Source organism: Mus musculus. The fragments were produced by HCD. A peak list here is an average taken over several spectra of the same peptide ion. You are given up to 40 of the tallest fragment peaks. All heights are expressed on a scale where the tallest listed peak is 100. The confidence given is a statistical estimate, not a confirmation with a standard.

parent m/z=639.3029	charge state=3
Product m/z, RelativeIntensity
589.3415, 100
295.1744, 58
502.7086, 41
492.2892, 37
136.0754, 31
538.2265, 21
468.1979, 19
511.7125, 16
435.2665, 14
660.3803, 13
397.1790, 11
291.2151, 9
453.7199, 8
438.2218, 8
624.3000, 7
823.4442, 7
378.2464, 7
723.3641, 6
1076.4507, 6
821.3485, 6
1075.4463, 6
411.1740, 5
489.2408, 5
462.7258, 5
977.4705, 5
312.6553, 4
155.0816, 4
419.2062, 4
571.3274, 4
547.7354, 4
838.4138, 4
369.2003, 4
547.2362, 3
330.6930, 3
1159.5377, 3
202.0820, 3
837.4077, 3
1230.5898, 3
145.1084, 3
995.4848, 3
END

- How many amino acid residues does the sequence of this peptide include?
  The peptide is 15 residues long.

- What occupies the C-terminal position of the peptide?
  K = lysine.

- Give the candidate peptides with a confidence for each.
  {"[iTRAQ4plex]-SHS[Phospho]WVNSAYAPGGSK[iTRAQ4plex]": "secure"}

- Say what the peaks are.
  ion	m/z
y1	291.22
y2	378.25
y3	435.27
y4	492.29
y5	589.34
y5 2+	295.17
y6	660.38
y6 2+	330.69
y7	823.44
b2	369.20
b5	821.35
b5 2+	411.17
b6 2+	468.20
b7 2+	511.71
b8 2+	547.24
y5-H2O	571.33
b3-H3PO4	438.22
b4-H3PO4	624.30
b4-H3PO4 2+	312.66
b5-H3PO4	723.36
b6-H3PO4	837.41
b6-H3PO4 2+	419.21
b7-H3PO4 2+	462.73
b7-H2O 2+	502.71
b8-H3PO4	995.48
b8-H2O	1075.45
b8-H2O 2+	538.23
internal PG	155.08
internal NS	202.08
imm. Y	136.08
whole tag	145.11
b8 2+ isotope	547.74
b8-H2O isotope	1076.45